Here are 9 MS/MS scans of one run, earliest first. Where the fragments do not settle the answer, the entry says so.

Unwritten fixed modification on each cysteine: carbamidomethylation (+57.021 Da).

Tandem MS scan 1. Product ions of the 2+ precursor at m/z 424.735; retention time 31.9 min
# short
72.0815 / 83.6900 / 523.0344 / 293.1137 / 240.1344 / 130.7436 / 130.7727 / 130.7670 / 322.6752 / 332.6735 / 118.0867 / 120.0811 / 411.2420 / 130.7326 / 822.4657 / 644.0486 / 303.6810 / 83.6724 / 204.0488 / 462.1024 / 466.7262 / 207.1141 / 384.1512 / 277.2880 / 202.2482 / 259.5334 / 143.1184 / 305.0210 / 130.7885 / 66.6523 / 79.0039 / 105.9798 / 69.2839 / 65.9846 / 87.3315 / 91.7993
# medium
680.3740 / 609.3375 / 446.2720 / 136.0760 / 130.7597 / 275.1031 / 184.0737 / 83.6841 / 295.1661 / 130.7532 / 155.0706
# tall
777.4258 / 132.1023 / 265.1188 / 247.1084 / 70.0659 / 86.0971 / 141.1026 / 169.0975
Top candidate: APAYSRAL, probability 0.90
Bond coverage: 5 of 7 | Protein's organism: Homo sapiens | Stretches of unproven order: S5-A7
Ions assigned:
132.10 → y1
446.27 → y4
609.34 → y5
680.37 → y6
777.43 → y7
169.10 → b2
240.13 → b3
141.10 → a2
70.07 → imm P
86.10 → imm L/I
136.08 → imm Y

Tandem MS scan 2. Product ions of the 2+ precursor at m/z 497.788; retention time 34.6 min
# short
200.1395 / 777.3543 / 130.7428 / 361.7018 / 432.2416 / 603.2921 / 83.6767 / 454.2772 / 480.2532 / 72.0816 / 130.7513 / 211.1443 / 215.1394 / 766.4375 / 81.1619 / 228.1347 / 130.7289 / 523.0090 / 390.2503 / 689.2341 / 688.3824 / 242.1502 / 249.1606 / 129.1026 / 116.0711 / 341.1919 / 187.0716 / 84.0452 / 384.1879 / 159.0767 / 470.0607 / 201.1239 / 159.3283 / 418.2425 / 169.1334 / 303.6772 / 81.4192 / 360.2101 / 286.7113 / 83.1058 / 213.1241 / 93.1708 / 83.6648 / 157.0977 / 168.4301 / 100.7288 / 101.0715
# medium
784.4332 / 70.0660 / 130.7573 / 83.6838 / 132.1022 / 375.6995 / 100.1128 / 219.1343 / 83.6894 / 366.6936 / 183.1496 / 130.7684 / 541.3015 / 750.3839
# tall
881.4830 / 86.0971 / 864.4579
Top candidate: LPSRPPSQL, probability 0.65; else LPRSAPPGSL, probability 0.05
Ions assigned for the leading candidate:
132.10 → y1
541.30 → y5
784.43 → y7
881.48 → y8
211.14 → b2
454.28 → b4
432.24 → b8²⁺
242.15 → y2-H2O
864.46 → y8-NH3
183.15 → a2
341.19 → internal PSR
70.07 → imm P
84.05 → imm Q-NH3
86.10 → imm L/I
101.07 → imm Q

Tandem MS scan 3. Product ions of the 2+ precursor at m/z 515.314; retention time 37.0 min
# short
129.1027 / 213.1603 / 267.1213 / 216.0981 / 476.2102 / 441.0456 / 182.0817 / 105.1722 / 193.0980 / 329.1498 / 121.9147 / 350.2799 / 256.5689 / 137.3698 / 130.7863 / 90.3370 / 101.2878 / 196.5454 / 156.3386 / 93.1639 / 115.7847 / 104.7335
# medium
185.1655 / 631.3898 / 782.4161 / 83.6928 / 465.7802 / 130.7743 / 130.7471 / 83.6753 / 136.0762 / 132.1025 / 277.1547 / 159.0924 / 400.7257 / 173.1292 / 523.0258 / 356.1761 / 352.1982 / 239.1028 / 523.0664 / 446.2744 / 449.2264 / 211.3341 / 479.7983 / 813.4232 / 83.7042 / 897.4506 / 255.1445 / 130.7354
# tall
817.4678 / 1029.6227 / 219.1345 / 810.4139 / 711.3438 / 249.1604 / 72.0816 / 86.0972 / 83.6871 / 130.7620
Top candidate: not identified

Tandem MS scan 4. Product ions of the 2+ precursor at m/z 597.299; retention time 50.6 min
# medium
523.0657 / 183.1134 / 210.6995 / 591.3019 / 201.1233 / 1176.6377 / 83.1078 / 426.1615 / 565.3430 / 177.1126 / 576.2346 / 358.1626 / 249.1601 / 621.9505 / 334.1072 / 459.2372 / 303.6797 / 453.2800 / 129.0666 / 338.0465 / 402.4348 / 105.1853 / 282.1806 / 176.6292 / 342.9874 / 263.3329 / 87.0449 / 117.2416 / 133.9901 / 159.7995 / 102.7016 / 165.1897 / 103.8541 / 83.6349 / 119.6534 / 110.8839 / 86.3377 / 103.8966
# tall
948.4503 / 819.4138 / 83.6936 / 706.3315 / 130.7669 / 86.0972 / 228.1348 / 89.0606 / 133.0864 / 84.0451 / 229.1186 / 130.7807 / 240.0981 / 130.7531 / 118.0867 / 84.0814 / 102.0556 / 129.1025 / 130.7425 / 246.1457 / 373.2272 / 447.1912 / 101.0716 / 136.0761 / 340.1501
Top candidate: KMISMDIEQV, probability 0.99
Bond coverage: 6 of 9 | Protein's organism: Homo sapiens | Stretches of unproven order: K1-I3, S4-M5
Ions assigned:
118.09 → y1
246.15 → y2
373.23 → b3
591.30 → b5
706.33 → b6
819.41 → b7
948.45 → b8
228.13 → y2-H2O
229.12 → y2-NH3
358.16 → y3-NH3
334.11 → internal SMD
447.19 → internal ISMD
84.05 → imm E-H2O
84.08 → imm K-NH3
86.10 → imm L/I
101.07 → imm Q
102.06 → imm E

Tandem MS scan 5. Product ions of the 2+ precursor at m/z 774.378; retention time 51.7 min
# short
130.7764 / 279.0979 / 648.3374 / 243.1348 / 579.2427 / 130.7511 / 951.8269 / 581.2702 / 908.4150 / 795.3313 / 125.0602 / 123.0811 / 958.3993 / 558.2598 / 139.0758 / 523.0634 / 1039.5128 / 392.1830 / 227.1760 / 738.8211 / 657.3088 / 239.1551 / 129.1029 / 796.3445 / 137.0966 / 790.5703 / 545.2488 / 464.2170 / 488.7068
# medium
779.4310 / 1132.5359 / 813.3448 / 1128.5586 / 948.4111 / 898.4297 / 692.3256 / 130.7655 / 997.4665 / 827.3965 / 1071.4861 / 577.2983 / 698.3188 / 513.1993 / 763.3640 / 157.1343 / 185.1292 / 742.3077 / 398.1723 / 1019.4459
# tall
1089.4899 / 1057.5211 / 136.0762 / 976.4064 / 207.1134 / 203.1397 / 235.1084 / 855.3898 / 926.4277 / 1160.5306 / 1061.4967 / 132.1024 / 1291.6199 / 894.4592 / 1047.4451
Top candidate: not identified

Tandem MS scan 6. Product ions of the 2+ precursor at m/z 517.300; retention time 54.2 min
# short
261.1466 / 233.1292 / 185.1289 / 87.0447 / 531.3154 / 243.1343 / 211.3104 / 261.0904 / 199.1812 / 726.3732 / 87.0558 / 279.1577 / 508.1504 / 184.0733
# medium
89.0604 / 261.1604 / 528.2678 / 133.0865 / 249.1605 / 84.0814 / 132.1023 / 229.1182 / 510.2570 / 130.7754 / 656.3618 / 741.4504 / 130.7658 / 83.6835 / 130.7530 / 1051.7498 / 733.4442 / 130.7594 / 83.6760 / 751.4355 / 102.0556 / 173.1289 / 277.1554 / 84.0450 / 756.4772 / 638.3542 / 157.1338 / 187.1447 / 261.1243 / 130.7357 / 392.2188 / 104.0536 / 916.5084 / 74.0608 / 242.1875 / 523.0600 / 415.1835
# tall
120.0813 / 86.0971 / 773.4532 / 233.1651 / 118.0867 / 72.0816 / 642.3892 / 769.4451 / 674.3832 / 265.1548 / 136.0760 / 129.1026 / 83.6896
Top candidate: DLDAIKLFV, probability 0.95
Bond coverage: 6 of 8 | Protein's organism: Homo sapiens | Stretches of unproven order: D1-L2, D3-A4
Ions assigned:
118.09 → y1
265.15 → y2
229.12 → b2
415.18 → b4
528.27 → b5
656.36 → b6
769.45 → b7
916.51 → b8
510.26 → b5-H2O
638.35 → b6-H2O
751.44 → b7-H2O
741.45 → a7
157.13 → internal AI-CO
185.13 → internal AI
233.17 → internal LF-CO
242.19 → internal IK
261.16 → internal LF
72.08 → imm V
84.08 → imm K-NH3
86.10 → imm L/I
120.08 → imm F

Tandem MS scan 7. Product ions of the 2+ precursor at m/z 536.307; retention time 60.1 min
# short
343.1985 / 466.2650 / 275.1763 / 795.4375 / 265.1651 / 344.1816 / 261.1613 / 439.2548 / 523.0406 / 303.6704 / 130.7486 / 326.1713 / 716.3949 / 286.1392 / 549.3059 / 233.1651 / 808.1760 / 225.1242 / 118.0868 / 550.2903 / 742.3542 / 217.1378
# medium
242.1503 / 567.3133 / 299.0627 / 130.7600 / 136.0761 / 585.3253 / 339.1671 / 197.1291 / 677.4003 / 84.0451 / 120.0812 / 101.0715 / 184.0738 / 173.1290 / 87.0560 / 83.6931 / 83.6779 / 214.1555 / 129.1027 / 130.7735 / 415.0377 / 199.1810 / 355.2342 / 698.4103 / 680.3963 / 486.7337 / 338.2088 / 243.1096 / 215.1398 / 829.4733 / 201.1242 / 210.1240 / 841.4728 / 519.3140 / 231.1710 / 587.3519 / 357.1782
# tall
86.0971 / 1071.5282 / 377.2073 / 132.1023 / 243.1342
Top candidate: none found

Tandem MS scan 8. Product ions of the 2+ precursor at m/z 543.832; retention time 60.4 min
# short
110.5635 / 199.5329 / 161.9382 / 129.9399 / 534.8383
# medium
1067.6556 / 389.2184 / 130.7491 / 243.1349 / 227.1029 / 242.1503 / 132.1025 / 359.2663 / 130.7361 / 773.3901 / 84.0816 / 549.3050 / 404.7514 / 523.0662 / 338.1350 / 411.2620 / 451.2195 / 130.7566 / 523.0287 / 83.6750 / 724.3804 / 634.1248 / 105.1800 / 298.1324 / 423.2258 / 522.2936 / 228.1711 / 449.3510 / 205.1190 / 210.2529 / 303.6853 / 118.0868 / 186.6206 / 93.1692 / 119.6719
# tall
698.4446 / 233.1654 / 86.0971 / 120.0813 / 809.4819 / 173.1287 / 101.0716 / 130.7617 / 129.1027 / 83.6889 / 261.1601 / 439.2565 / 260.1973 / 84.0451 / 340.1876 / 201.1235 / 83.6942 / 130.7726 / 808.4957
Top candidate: FLQPELVKL, probability 0.90
Bond coverage: 5 of 8 | Protein's organism: Homo sapiens | Stretches of unproven order: F1-L2, P4-L6
Ions assigned:
132.10 → y1
260.20 → y2
359.27 → y3
698.44 → y6
261.16 → b2
389.22 → b3
808.50 → y7-H2O
809.48 → y7-NH3
404.75 → y7-H2O²⁺
233.17 → a2
227.10 → internal PE
228.17 → internal VK
242.15 → internal LQ
243.13 → internal EL
340.19 → internal PEL
439.26 → internal PELV
84.05 → imm E-H2O
84.08 → imm K-NH3
86.10 → imm L/I
101.07 → imm Q
120.08 → imm F

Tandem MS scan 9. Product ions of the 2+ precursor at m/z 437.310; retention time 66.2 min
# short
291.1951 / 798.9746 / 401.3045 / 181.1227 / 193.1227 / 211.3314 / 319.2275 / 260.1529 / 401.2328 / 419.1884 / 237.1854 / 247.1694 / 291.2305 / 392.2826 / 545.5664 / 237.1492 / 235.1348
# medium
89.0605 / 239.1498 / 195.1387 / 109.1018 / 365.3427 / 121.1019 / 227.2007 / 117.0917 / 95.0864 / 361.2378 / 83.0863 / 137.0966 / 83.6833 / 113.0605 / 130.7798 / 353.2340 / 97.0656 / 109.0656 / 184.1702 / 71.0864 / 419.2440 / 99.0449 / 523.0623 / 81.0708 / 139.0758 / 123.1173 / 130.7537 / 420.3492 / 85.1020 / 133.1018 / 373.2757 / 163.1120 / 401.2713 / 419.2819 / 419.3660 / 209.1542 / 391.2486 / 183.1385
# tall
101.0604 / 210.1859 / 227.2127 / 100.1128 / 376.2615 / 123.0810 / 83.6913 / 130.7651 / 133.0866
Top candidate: unassigned

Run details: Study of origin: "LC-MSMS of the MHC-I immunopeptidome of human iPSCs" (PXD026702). Organism(s): Homo sapiens. The study profiles MHC class I-presented peptides of human induced pluripotent stem cells to find pluripotency-associated peptides that could serve as shared tumor-specific antigens. Three iPSC lines were analysed either untreated or after interferon gamma treatment to raise MHC-I levels, each in two technical injections. Sample conditions: strain: hiPSC22; material: cells; treatment: interferon gamma; dose: 40 ng/mL; time: 72 hours; extract: MHC class I immunoprecipitation (W6/32). Proteolytic digestion was not part of the sample preparation. The instrument was Q Exactive HF.